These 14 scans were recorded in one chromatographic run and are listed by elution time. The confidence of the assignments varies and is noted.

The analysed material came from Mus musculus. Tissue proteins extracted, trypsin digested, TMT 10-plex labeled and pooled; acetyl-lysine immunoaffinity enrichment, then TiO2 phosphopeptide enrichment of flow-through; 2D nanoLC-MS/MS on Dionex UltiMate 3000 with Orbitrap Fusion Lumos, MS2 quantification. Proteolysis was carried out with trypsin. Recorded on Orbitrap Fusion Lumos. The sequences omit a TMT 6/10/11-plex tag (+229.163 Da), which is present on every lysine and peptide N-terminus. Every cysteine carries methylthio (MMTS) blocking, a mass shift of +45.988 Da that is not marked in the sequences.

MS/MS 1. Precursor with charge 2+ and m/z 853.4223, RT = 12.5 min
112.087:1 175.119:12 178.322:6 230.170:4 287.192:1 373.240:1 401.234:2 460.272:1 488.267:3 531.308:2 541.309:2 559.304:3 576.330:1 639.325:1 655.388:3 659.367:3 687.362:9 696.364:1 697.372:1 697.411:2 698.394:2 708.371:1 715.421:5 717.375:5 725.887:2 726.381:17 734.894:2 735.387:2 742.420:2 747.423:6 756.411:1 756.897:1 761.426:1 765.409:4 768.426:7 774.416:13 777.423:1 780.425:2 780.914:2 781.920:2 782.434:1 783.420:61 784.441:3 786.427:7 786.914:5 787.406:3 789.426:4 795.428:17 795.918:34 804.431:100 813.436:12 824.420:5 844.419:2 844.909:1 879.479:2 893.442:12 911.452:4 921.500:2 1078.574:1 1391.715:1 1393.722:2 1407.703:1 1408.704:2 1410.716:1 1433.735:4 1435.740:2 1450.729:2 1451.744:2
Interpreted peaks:
175.119  y1 +R
715.421  y6
287.192  b1 +G
401.234  b2 +N
488.267  b3 +S
559.304  b4 +A
687.362  b5 +Q
824.420  b6 +H
697.411  y6-H2O
698.394  y6-NH3
784.441  y7-H3PO4
921.500  y8-H3PO4
893.442  b7-H3PO4
639.325  b11-H3PO4²⁺
1433.735  b12-H3PO4
717.375  b12-H3PO4²⁺
373.240  a2
460.272  a3
531.308  a4
659.367  a5
804.431  parent-H3PO4²⁺
844.419  parent-H2O²⁺
844.909  parent-NH3²⁺
541.309  internal PSSLR
112.087  imm. R-NH3
230.170  cleaved tag
Sequences that fit:
1) GNSAQHS[Phospho]PSSLRR (high, 95%)
Matched intensity: 43%
Organism: Mus musculus

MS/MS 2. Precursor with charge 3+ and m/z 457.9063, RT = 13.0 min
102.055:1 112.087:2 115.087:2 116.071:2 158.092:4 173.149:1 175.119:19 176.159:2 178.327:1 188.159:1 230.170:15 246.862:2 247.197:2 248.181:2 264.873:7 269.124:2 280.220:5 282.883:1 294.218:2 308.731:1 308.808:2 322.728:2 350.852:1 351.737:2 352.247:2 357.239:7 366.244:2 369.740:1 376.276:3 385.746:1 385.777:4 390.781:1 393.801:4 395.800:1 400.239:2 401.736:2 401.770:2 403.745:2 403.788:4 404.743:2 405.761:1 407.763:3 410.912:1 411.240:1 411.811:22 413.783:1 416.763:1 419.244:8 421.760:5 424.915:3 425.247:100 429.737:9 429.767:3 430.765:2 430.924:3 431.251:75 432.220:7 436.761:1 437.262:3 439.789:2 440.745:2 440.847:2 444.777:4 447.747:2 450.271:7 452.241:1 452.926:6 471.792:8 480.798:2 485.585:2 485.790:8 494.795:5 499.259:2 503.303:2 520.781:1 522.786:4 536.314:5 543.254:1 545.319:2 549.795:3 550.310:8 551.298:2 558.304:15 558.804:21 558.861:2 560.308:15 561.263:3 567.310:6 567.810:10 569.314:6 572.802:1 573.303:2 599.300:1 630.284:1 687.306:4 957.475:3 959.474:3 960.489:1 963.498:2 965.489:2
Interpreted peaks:
175.119  y1 +R
432.220  y4 +GAE
561.263  y5 +E
294.218  b1²⁺ +K
322.728  b2²⁺ +G
499.259  b5²⁺ +S[Phospho]EG
599.300  b7²⁺ +AE
158.092  y1-NH3
543.254  y5-H2O
630.284  y6-H3PO4
687.306  y7-H3PO4
357.239  b3-H3PO4²⁺
421.760  b4-H3PO4²⁺
450.271  b5-H3PO4²⁺
485.790  b6-H3PO4²⁺
550.310  b7-H3PO4²⁺
425.247  parent-H3PO4³⁺
102.055  imm. E
112.087  imm. R-NH3
230.170  cleaved tag
Sequences that fit:
1) KGS[Phospho]EGAER (very high, 99%)
Matched intensity: 36%
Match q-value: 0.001
Organism: Mus musculus

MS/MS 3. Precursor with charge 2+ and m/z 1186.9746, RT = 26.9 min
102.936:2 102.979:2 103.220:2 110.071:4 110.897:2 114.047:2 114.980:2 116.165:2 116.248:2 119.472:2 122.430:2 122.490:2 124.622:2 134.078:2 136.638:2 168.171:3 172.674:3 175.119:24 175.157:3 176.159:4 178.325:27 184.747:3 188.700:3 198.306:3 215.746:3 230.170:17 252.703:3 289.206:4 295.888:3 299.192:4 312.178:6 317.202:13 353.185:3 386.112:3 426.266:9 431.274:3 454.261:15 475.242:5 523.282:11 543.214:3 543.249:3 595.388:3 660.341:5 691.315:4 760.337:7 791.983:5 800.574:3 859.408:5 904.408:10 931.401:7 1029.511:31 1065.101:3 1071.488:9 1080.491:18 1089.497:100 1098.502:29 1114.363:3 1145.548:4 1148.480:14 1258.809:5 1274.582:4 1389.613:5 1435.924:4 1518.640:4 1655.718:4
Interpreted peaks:
175.119  y1 +R
312.178  y2 +H
475.242  y3 +Y
691.315  y5 +SE
317.202  b1 +S
454.261  b2 +H
760.337  y6-H3PO4
859.408  y7-H3PO4
1029.511  y9-H3PO4
523.282  b3-H3PO4
660.341  b4-H3PO4
904.408  b6-H3PO4
1148.480  b8-H3PO4
289.206  a1
426.266  a2
110.071  imm. H
230.170  cleaved tag
Sequences that fit:
1) SHS[Phospho]HEDEDGIVS[Phospho]SEYHR (high, 95%)
Matched intensity: 37%
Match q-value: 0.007
Organism: Mus musculus

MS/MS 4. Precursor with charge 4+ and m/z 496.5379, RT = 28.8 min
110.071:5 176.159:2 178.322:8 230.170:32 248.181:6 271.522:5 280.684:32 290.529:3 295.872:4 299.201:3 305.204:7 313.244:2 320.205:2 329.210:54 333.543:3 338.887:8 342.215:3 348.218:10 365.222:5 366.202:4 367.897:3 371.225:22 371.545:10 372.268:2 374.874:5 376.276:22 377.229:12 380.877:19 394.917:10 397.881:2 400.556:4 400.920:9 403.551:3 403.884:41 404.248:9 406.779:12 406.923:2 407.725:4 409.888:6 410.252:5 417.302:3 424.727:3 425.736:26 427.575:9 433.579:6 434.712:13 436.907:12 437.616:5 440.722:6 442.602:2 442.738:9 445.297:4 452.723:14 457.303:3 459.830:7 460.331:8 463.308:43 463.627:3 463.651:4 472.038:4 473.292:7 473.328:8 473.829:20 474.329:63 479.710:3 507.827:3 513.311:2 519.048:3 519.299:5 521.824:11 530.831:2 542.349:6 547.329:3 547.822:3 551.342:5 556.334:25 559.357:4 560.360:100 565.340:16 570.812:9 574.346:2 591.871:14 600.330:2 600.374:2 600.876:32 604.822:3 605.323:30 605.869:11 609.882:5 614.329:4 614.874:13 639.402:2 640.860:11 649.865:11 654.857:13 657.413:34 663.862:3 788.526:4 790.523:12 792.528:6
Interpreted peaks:
376.276  y1 +K
463.308  y2 +S
560.360  y3 +P
280.684  y3²⁺
657.413  y4 +P
329.210  y4²⁺
372.268  b2²⁺ +RK
570.812  b5²⁺ +S[Phospho]TE
380.877  b5³⁺
614.329  b6²⁺ +S
409.888  b6³⁺
663.862  b7²⁺ +V
445.297  y2-H2O
542.349  y3-H2O
639.402  y4-H2O
320.205  y4-H2O²⁺
406.779  b3-H3PO4²⁺
457.303  b4-H3PO4²⁺
521.824  b5-H3PO4²⁺
565.340  b6-H3PO4²⁺
605.323  b6-H2O²⁺
614.874  b7-H3PO4²⁺
654.857  b7-H2O²⁺
472.038  parent-H3PO4⁴⁺
230.170  cleaved tag
Sequences that fit:
1) RKS[Phospho]TESVPPSK (high, 90%)
2) RKST[Phospho]ESVPPSK (very low, 5%)
Matched intensity: 43%
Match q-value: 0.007
Organism: Mus musculus

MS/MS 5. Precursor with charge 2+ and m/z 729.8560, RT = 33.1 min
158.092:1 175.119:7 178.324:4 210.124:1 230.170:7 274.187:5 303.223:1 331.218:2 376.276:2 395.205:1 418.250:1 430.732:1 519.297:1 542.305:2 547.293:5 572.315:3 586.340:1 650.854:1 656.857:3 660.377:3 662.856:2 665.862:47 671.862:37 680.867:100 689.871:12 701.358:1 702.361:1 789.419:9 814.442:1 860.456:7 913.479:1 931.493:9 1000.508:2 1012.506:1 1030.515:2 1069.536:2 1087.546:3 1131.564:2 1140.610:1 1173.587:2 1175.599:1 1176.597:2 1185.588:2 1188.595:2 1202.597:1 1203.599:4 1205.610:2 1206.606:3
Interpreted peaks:
175.119  y1 +R
274.187  y2 +V
331.218  b1 +T
418.250  b2 +S
547.293  b3 +E
660.377  b4 +L
789.419  b5 +E
860.456  b6 +A
931.493  b7 +A
158.092  y1-NH3
572.315  y6-H3PO4
701.358  y7-H3PO4
814.442  y8-H3PO4
1030.515  y10-H3PO4
913.479  b7-H2O
1000.508  b8-H3PO4
1087.546  b9-H3PO4
303.223  a1
519.297  a3
680.867  parent-H3PO4²⁺
230.170  cleaved tag
Sequences that fit:
1) TSELEAAS[Phospho]SVR (low, 50%)
2) TSELEAASS[Phospho]VR (low, 45%)
Organism: Mus musculus

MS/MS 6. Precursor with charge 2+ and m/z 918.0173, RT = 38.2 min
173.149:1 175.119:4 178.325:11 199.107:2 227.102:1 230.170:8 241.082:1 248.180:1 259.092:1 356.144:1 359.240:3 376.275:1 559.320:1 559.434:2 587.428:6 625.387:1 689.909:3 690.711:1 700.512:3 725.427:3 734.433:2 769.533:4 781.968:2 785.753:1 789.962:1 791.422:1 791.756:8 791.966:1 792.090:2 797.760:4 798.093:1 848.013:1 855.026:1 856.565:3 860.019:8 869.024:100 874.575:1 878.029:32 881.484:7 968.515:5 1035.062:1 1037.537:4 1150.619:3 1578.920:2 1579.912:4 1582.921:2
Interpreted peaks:
175.119  y1 +R
359.240  y3 +AI
559.320  y5 +AE
881.484  y8 +PPQ
968.515  y9 +S
587.428  b1 +K
700.512  b2 +L
1037.537  y10-H3PO4
1150.619  y11-H3PO4
769.533  b3-H3PO4
856.565  b4-H3PO4
625.387  b8-H3PO4²⁺
689.909  b9-H3PO4²⁺
725.427  b10-H3PO4²⁺
781.968  b11-H3PO4²⁺
559.434  a1
869.024  parent-H3PO4²⁺
230.170  cleaved tag
Sequences that fit:
1) KLS[Phospho]SPPQAEAIR (very high, 98%)
Matched intensity: 63%
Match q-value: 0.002
Organism: Mus musculus

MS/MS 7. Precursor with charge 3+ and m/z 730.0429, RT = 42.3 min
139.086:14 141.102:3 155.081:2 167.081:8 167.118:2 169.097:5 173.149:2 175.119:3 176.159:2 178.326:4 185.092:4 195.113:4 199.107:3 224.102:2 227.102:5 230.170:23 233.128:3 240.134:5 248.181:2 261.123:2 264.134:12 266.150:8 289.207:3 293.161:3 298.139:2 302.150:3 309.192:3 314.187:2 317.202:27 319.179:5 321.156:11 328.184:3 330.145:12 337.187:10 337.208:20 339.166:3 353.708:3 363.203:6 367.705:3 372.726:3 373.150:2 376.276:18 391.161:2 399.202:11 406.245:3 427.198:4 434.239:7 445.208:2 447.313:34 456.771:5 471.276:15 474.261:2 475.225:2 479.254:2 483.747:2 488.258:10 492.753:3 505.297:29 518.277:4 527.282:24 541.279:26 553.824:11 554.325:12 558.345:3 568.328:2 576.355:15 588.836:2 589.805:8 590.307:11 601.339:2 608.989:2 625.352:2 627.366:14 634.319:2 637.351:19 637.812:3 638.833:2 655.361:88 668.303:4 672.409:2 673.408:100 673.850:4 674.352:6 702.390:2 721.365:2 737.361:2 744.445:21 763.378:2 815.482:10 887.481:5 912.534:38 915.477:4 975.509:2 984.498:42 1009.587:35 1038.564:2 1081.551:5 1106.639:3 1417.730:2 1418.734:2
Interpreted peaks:
376.276  y1 +K
447.313  y2 +A
576.355  y3 +E
673.408  y4 +P
337.208  y4²⁺
744.445  y5 +A
372.726  y5²⁺
815.482  y6 +A
912.534  y7 +P
456.771  y7²⁺
1009.587  y8 +P
505.297  y8²⁺
1106.639  y9 +P
553.824  y9²⁺
317.202  b1 +S
471.276  b3 +PG
568.328  b4 +P
655.361  b5 +S
915.477  b7 +PY
558.345  y3-H2O
637.351  b5-H2O
984.498  b8-H3PO4
1081.551  b9-H3PO4
1417.730  b13-H3PO4
289.207  a1
627.366  a5
887.481  a7
141.102  internal PA-CO
155.081  internal PG
167.081  internal PS-H2O
167.118  internal PP-CO
169.097  internal PA
185.092  internal PS
195.113  internal PP
199.107  internal PE-CO
227.102  internal PE
233.128  internal PY-CO
240.134  internal PAA
261.123  internal PY
266.150  internal PPA
298.139  internal APE
337.187  internal PPAA
339.166  internal PGPS
363.203  internal PPPA
434.239  internal PPPAA
445.208  internal PSPY
230.170  cleaved tag
554.325  y9²⁺ isotope
1418.734  b13-H3PO4 isotope
Sequences that fit:
1) SPGPSPYS[Phospho]PPPAAPEAK (very high, 99%)
Matched intensity: 74%
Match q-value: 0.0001
Organism: Mus musculus

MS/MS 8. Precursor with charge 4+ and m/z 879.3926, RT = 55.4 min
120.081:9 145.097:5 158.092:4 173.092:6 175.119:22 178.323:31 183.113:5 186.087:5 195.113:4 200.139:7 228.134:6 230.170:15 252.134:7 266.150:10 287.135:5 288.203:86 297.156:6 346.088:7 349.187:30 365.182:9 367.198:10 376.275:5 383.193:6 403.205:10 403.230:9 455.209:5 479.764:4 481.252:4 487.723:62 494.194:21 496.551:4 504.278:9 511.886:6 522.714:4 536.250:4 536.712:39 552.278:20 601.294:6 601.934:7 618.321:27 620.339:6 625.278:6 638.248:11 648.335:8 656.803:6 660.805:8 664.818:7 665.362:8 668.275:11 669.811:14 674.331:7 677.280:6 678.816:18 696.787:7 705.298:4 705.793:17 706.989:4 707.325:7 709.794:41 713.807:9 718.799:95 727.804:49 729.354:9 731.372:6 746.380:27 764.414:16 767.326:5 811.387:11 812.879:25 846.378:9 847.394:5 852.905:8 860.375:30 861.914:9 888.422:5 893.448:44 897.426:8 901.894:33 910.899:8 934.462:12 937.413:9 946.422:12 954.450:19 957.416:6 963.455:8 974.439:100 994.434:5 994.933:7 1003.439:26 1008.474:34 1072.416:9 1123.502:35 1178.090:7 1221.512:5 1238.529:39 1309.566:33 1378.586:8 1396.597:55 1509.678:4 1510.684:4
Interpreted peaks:
175.119  y1 +R
288.203  y2 +L
403.230  y3 +D
504.278  y4 +T
618.321  y5 +N
746.380  y6 +Q
893.448  y7 +F
1008.474  y8 +D
1123.502  y9 +D
1238.529  y10 +D
1309.566  y11 +A
1396.597  y12 +S
1509.678  y13 +L
494.194  b2 +CD
638.248  b4 +GS
1072.416  b7 +PRT[Phospho]
536.712  b7²⁺
677.280  b10²⁺ +PPS
727.804  b11²⁺ +T
860.375  b14²⁺ +PPA
910.899  b15²⁺ +T
946.422  b16²⁺ +A
1003.439  b17²⁺ +N
158.092  y1-NH3
601.294  y5-NH3
729.354  y6-NH3
365.182  y6-NH3²⁺
1221.512  y10-NH3
1378.586  y12-H2O
974.439  b7-H3PO4
487.723  b7-H3PO4²⁺
536.250  b8-H3PO4²⁺
668.275  b10-H2O²⁺
678.816  b11-H3PO4²⁺
718.799  b11-H2O²⁺
767.326  b12-H2O²⁺
811.387  b14-H3PO4²⁺
861.914  b15-H3PO4²⁺
901.894  b15-H2O²⁺
897.426  b16-H3PO4²⁺
937.413  b16-H2O²⁺
954.450  b17-H3PO4²⁺
994.434  b17-H2O²⁺
994.933  b17-NH3²⁺
145.097  internal AT-CO
173.092  internal AT
186.087  internal AN
195.113  internal PP
200.139  internal NL-CO
228.134  internal NL
266.150  internal PPA
287.135  internal TAN
346.088  internal DDD
367.198  internal TPPA
383.193  internal PPST
552.278  internal PPATAN
120.081  imm. F
230.170  cleaved tag
1510.684  y13 isotope
Sequences that fit:
1) CDGSPRT[Phospho]PPSTPPATANLSADDDFQNTDLR (low, 55%)
2) CDGS[Phospho]PRTPPSTPPATANLSADDDFQNTDLR (low, 45%)
Organism: Mus musculus

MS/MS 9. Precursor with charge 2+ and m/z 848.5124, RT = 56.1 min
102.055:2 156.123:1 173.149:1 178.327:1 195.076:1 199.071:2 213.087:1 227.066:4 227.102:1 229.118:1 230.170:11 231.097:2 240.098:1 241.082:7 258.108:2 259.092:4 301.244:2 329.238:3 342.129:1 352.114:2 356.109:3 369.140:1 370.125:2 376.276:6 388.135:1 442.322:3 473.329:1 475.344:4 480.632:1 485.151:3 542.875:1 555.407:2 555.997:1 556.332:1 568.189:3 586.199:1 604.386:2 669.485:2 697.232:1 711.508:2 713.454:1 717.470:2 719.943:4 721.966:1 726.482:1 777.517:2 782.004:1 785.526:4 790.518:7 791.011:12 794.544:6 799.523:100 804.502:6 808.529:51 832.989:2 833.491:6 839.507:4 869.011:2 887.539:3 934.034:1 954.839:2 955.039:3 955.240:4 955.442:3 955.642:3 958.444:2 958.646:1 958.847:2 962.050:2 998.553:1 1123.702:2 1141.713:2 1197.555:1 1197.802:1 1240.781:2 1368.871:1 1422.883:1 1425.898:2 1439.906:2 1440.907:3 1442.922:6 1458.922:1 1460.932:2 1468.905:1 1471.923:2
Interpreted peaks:
376.276  y1 +K
475.344  y2 +V
604.386  y3 +E
717.470  y4 +L
804.502  y5 +S
329.238  b1 +V
442.322  b2 +I
555.407  b3 +L
711.508  b4 +R
887.539  y6-H3PO4
794.544  b5-H3PO4
1123.702  b8-H3PO4
301.244  a1
799.523  parent-H3PO4²⁺
839.507  parent-H2O²⁺
229.118  internal EV
102.055  imm. E
230.170  cleaved tag
Sequences that fit:
1) VILRT[Phospho]SLEVK (high, 95%)
Matched intensity: 44%
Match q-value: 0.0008
Organism: Mus musculus

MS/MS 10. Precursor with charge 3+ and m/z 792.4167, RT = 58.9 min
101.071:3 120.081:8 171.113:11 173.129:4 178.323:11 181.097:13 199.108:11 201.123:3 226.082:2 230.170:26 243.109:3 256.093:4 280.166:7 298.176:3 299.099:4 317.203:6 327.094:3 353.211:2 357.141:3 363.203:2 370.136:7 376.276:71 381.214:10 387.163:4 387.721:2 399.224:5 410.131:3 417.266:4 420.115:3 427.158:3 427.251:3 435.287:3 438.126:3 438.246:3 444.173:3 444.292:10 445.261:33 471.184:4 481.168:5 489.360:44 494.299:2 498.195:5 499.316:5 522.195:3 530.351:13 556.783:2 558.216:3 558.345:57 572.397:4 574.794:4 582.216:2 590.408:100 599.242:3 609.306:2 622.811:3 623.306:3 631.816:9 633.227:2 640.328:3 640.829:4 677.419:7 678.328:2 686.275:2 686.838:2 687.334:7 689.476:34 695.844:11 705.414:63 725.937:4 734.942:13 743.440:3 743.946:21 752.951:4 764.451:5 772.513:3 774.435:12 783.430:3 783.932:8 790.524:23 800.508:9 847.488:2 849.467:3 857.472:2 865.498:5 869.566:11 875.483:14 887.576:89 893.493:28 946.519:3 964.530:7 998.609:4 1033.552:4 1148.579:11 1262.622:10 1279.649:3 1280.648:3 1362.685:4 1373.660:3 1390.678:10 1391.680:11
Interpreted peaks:
376.276  y1 +K
489.360  y2 +I
590.408  y3 +T
689.476  y4 +V
790.524  y5 +T
887.576  y6 +P
444.292  y6²⁺
317.203  b1 +S
445.261  b2 +Q
558.345  b3 +I
705.414  b4 +F
893.493  b6 +ST
964.530  b7 +A
572.397  y3-H2O
772.513  y5-H2O
869.566  y6-H2O
435.287  y6-H2O²⁺
998.609  y7-NH3
499.316  y7-H2O²⁺
427.251  b2-H2O
774.435  b5-H2O
875.483  b6-H2O
946.519  b7-H2O
1033.552  b8-H3PO4
1148.579  b9-H3PO4
1262.622  b10-H3PO4
1390.678  b11-H3PO4
417.266  a2
530.351  a3
677.419  a4
865.498  a6
171.113  internal PT-CO
173.129  internal TV-CO
181.097  internal PT-H2O
199.108  internal PT
201.123  internal TV
243.109  internal NQ
280.166  internal PTV-H2O
298.176  internal PTV
399.224  internal PTVT
101.071  imm. Q
120.081  imm. F
230.170  cleaved tag
1391.680  b11-H3PO4 isotope
Sequences that fit:
1) SQIFSTAS[Phospho]DNQPTVTIK (high, 95%)
Matched intensity: 76%
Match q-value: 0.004
Organism: Mus musculus

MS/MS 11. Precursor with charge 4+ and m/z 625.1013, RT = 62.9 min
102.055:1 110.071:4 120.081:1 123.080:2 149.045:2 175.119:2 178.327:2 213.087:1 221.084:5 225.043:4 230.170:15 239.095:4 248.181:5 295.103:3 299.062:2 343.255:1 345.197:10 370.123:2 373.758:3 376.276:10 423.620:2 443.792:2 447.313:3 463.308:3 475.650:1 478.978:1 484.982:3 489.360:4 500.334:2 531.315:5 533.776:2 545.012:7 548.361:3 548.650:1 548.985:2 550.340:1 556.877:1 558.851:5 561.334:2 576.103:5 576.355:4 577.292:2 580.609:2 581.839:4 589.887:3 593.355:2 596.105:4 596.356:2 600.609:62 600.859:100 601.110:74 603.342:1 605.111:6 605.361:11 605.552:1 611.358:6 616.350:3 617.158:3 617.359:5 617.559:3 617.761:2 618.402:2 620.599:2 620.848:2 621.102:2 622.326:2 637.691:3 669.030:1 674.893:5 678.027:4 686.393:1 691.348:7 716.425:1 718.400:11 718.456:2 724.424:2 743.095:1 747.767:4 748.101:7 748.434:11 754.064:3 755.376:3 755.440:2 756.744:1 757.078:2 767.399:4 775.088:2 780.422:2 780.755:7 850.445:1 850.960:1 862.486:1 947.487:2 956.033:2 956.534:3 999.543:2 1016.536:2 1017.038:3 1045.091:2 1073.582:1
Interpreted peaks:
376.276  y1 +K
489.360  y2 +I
618.402  y3 +E
767.399  y4 +C
343.255  b1 +L
443.792  b4²⁺ +KGE
500.334  b5²⁺ +L
556.877  b6²⁺ +L
423.620  b7³⁺ +R
850.445  y5-H2O
947.487  y6-H2O
548.361  b6-NH3²⁺
956.033  b13-H3PO4²⁺
600.609  parent-H3PO4⁴⁺
620.599  parent-H2O⁴⁺
620.848  parent-NH3⁴⁺
102.055  imm. E
230.170  cleaved tag
600.859  parent-H3PO4⁴⁺ isotope
601.110  parent-H3PO4⁴⁺ 2nd isotope
621.102  parent-NH3⁴⁺ isotope
956.534  b13-H3PO4²⁺ isotope
Sequences that fit:
1) LKGELLRPS[Phospho]PTCEIK (moderate, 70%)
2) LKGELLRPSPT[Phospho]CEIK (very low, 25%)
Organism: Mus musculus

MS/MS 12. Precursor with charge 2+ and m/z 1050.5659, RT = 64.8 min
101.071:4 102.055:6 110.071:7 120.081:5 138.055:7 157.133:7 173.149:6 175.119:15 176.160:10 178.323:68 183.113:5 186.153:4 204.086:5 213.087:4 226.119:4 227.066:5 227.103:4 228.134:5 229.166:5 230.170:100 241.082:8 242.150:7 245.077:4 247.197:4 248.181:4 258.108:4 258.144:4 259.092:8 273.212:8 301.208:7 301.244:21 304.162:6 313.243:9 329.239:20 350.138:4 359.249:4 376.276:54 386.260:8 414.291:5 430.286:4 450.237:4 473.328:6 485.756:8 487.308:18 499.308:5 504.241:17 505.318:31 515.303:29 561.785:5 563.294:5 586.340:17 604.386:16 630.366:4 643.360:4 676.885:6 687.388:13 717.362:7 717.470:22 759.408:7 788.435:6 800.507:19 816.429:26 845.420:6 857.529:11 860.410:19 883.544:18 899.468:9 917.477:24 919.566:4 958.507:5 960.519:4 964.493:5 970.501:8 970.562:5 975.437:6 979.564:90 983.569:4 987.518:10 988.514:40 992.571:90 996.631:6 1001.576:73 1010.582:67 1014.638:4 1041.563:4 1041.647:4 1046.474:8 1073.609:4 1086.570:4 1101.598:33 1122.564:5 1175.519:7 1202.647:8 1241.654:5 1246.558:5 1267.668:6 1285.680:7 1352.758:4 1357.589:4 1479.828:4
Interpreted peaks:
376.276  y1 +K
505.318  y2 +E
604.386  y3 +V
717.470  y4 +L
329.239  b1 +V
386.260  b2 +G
515.303  b3 +E
586.340  b4 +A
687.388  b5 +T
816.429  b6 +E
917.477  b7 +T
988.514  b8 +A
1101.598  b9 +L
1202.647  b10 +T
359.249  y1-NH3
800.507  y5-H3PO4
1014.638  y7-H3PO4
1267.668  y9-NH3
899.468  b7-H2O
970.501  b8-H2O
1285.680  b11-H3PO4
301.244  a1
487.308  a3
788.435  a6
960.519  a8
1073.609  a9
1001.576  parent-H3PO4²⁺
1041.563  parent-H2O²⁺
258.108  internal GEA
102.055  imm. E
230.170  cleaved tag
Sequences that fit:
1) VGEATETALTT[Phospho]LVEK (very high, 99%)
Matched intensity: 47%
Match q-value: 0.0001
Organism: Mus musculus

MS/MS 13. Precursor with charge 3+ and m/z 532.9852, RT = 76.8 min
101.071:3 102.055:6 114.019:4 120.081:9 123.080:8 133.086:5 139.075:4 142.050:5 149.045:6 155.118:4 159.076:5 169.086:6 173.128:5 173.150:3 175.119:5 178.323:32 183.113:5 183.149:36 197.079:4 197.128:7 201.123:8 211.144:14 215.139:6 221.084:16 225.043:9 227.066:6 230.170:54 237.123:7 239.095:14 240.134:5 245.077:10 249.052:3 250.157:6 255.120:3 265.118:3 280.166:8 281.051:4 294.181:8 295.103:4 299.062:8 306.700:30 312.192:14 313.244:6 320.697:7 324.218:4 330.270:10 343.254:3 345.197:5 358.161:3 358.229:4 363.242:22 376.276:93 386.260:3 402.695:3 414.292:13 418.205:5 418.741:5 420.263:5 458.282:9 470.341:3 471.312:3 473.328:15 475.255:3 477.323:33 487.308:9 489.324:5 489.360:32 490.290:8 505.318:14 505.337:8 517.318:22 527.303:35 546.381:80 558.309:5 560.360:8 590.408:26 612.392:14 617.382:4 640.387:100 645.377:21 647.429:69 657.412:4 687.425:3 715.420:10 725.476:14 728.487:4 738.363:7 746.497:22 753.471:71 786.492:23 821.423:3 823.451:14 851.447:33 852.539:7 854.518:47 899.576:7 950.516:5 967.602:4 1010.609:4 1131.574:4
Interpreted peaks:
376.276  y1 +K
489.360  y2 +L
546.381  y3 +G
647.429  y4 +T
324.218  y4²⁺
746.497  y5 +V
345.197  b1 +D
458.282  b2 +L
738.363  b4 +S[Phospho]L
851.447  b5 +I
950.516  b6 +V
728.487  y5-H2O
640.387  b4-H3PO4
753.471  b5-H3PO4
852.539  b6-H3PO4
1010.609  b8-H3PO4
823.451  a5
159.076  internal TG
173.128  internal VT-CO
183.113  internal VT-H2O
201.123  internal VT
230.170  cleaved tag
Sequences that fit:
1) DLS[Phospho]LIVTGLK (very high, 99%)
Matched intensity: 45%
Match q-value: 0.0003
Organism: Mus musculus

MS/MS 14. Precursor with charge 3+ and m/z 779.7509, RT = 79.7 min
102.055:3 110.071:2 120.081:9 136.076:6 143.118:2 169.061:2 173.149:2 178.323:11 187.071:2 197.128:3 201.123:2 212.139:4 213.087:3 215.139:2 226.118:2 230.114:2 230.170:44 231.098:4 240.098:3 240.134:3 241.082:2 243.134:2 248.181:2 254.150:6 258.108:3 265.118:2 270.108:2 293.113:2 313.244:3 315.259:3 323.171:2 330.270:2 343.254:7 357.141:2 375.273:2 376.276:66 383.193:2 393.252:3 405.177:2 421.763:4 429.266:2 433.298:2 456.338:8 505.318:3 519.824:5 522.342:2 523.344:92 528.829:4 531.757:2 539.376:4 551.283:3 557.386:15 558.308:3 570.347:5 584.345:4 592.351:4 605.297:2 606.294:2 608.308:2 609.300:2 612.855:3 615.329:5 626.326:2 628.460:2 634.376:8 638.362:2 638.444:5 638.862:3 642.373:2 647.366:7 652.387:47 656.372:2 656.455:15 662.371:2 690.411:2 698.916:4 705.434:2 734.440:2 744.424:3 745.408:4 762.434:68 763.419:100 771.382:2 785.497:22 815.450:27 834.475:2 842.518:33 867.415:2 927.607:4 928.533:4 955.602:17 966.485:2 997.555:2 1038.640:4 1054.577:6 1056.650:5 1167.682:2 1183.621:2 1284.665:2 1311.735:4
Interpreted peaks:
376.276  y1 +K
523.344  y2 +F
652.387  y3 +E
815.450  y4 +Y
928.533  y5 +L
343.254  b1 +I
456.338  b2 +L
557.386  b3 +T
656.455  b4 +V
785.497  b5 +E
842.518  b6 +G
955.602  b7 +L
1056.650  b8 +T
634.376  y3-H2O
997.555  y6-H3PO4
1054.577  y7-H3PO4
1183.621  y8-H3PO4
1284.665  y9-H3PO4
539.376  b3-H2O
638.444  b4-H2O
1038.640  b8-H2O
1167.682  b9-H2O
1311.735  b11-H3PO4
315.259  a1
628.460  a4
927.607  a7
169.061  internal EG-H2O
187.071  internal EG
197.128  internal LT-H2O
201.123  internal TV
213.087  internal TE-H2O
215.139  internal LT
231.098  internal TE
265.118  internal YE-CO
293.113  internal YE
102.055  imm. E
120.081  imm. F
136.076  imm. Y
230.170  cleaved tag
Sequences that fit:
1) ILTVEGLTEGS[Phospho]LYEFK (moderate, 75%)
2) ILTVEGLT[Phospho]EGSLYEFK (very low, 20%)
Organism: Mus musculus